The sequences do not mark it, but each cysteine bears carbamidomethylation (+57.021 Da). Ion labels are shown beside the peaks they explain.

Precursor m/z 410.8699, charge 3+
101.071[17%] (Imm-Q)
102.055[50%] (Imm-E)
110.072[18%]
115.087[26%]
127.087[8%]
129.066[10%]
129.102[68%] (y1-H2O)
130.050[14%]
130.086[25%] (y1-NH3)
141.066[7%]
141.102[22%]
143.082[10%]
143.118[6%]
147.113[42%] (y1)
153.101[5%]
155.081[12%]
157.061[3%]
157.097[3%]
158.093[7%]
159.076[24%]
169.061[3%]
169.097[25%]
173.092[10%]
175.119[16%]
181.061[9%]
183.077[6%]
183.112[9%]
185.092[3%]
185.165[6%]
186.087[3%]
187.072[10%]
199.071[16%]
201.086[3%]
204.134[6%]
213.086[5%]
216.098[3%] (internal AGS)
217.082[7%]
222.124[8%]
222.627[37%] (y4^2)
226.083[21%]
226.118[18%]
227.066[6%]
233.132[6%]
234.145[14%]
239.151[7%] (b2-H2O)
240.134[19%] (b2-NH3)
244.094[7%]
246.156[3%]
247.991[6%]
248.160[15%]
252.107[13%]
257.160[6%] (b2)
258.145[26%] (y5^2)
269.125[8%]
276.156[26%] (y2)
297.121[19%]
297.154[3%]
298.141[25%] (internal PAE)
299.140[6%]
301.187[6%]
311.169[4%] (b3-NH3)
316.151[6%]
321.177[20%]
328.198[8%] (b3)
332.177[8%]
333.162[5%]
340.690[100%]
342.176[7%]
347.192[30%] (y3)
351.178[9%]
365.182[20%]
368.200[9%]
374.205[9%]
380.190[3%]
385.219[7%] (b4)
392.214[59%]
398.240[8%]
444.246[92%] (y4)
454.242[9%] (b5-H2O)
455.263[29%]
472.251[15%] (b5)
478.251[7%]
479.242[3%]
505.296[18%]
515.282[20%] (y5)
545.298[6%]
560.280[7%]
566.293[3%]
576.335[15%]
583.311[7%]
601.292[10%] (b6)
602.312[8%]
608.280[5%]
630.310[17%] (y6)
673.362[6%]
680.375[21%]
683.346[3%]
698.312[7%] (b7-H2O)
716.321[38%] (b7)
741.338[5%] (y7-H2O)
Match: KQAGSEDAPAEK (prob. 99%)
Modified residues: none | Calculated mass: 1229.5888 Da | Protein match: NAD(P)-binding domain-containing protein (D9Q98_000565, A0A9D4TYC5) | Protein positions: 526-537 | Observed mass: 1229.588 Da
Looks chimeric with: ENAIASSK/2 at m/z 410.21, with y2 at 234.145, b2 at 244.094, y3 at 321.177, y4 at 392.214, y5 at 505.296, y6 at 576.335

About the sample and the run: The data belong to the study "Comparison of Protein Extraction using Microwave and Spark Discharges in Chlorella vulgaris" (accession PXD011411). Sample origin: Chlorella vulgaris. Conditions of this sample: material: whole cells; treatment: spark discharge; extract: pellet; time: directly processed. The enzyme used for digestion was trypsin. MS/MS on Q Exactive, fragmentation by HCD.